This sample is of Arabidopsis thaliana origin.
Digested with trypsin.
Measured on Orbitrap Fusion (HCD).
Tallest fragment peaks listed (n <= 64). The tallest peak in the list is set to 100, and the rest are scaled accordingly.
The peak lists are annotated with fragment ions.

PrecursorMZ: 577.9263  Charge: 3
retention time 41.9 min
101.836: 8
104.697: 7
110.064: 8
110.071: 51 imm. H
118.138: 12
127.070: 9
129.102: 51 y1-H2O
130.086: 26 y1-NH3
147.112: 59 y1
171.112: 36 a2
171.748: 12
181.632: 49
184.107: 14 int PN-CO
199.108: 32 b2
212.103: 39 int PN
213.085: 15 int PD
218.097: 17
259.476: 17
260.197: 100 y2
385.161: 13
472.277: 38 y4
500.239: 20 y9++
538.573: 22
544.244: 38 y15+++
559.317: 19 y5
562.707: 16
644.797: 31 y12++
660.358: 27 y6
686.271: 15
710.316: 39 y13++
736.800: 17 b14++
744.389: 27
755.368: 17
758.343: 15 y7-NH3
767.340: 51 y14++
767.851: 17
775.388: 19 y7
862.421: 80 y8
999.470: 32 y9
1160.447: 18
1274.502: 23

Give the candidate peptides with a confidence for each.
TPNMSAMHSDTSPDLK
Assignment confidence: very high